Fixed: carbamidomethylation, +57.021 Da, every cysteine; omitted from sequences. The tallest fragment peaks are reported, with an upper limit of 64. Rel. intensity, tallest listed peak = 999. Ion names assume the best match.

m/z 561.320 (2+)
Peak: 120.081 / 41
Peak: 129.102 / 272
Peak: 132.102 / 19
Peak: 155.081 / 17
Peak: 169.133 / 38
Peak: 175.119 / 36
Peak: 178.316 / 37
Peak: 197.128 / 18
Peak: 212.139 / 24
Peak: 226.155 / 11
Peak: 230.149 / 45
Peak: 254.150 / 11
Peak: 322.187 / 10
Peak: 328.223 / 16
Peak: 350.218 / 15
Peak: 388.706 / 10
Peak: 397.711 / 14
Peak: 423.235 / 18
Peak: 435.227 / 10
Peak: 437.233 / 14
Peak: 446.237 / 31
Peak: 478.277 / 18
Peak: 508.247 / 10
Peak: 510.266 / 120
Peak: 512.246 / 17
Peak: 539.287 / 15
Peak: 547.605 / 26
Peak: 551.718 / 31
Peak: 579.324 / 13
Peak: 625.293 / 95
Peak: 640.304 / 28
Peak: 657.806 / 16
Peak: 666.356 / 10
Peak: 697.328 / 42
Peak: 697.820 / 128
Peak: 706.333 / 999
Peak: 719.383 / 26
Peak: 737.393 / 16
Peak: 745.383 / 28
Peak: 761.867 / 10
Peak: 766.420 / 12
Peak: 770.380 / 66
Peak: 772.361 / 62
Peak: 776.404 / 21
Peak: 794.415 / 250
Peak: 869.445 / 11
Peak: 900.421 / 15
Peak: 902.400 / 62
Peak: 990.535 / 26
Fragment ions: {"132.102": "y1 +L", "328.223": "y3 +PV", "350.218": "b3 +LVH", "478.277": "b4 +Q", "579.324": "b5 +T", "666.356": "b6 +S", "737.393": "b7 +A", "794.415": "b8 +G", "397.711": "b8(2+)", "446.237": "b9(2+) +P", "990.535": "b10 +V", "719.383": "b7-18", "776.404": "b8-18", "388.706": "b8-18(2+)", "437.233": "b9-18(2+)", "766.420": "a8"}
Likeliest peptide: LVHQTSAGPVL 99%
Calculated mass: 1120.6241 Da
Share of listed intensity explained: 18%
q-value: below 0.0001
Measured neutral mass: 1120.625 Da

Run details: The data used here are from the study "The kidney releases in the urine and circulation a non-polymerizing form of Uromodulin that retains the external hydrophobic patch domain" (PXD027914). Recorded for this sample: organism: Homo sapiens; method: Orbitrap Fusion Lumos, trypsin digest, EThcD. Proteins were cut into peptides with trypsin. Fragmentation used: HCD.